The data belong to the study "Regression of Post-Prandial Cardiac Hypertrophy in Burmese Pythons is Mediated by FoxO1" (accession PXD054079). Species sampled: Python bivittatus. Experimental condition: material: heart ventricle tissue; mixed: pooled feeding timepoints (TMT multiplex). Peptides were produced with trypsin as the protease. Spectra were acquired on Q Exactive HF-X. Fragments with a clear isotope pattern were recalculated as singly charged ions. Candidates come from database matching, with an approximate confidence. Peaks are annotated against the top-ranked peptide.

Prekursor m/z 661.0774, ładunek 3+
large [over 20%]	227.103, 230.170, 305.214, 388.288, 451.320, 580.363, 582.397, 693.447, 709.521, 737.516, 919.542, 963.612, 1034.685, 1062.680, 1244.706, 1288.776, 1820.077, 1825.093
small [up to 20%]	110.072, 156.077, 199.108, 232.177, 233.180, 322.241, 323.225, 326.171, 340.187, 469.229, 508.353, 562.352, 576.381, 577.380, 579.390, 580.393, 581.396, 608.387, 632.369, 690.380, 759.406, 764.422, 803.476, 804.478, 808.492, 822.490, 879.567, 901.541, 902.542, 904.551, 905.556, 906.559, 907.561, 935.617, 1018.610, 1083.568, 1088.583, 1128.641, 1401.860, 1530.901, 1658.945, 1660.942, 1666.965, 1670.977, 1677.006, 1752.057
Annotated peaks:
m/z 451.320: y_1
m/z 580.363: y_2
m/z 693.447: y_3
m/z 822.490: y_4
m/z 919.542: y_5
m/z 1018.610: y_6
m/z 1244.706: y_8
m/z 737.516: b_1
m/z 963.612: b_3
m/z 1062.680: b_4
m/z 1288.776: b_6
m/z 1401.860: b_7
m/z 1530.901: b_8
m/z 562.352: y_2-H2O
m/z 804.478: y_4-H2O
m/z 709.521: a_1
m/z 935.617: a_3
m/z 1034.685: a_4
m/z 199.108: internal PE-CO
m/z 227.103: internal PE
m/z 326.171: internal PEV
m/z 340.187: internal PEI
m/z 469.229: internal PEIE
m/z 305.214: intact tag
Sequence: [TMTpro]-K[TMTpro]PEVPEIEK[TMTpro]
Probability correct: 99%
Elemental formula: C72[13C]21H156N14[15N]6O25
Bonds covered: 7 of 8
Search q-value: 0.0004
Source protein: Titin (TTN, A0A9F5I8Y1)
Residues: 10277-10285